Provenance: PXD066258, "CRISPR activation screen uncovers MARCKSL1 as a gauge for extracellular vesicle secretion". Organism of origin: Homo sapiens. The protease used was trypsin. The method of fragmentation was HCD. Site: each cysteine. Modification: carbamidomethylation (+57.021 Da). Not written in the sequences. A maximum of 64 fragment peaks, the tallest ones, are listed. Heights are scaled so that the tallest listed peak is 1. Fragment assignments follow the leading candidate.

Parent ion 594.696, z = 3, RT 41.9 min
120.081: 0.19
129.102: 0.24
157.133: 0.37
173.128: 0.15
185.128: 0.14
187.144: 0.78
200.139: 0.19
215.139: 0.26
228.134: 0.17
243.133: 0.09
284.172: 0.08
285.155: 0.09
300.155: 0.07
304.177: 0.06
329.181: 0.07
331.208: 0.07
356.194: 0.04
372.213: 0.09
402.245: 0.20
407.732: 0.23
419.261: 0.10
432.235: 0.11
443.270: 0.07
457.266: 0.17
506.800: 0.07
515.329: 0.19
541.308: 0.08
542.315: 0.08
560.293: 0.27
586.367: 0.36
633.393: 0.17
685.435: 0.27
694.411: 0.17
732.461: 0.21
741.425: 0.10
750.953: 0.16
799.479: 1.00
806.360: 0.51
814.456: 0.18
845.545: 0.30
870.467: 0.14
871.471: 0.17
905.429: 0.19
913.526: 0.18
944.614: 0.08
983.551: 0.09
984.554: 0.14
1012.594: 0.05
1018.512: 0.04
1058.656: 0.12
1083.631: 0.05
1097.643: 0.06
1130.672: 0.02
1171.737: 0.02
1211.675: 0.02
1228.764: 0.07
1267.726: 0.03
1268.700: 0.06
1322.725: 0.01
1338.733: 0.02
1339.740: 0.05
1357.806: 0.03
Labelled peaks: {"y3": 331.208, "y4": 402.245, "y5": 515.329, "y6": 586.367, "y7": 685.435, "y11": 1130.672, "y13²⁺": 694.411, "y14²⁺": 750.953, "b2": 185.128, "b7": 799.479, "b10": 1097.643, "a2": 157.133, "AVG internal": 228.134, "RFQ internal": 432.235, "imm. F": 120.081}
Peptide matches: {"ALPLTRFQAVVALAVGR": 0.99}
Formula: C82H140N24O20 | From protein: Condensin complex subunit 1 (NCAPD2, Q15021) | Taxon: Homo sapiens | Observed mass: 1781.066 Da | Stretches of unproven order: A1-L2, T5-R6, Q8-V10, V15-R17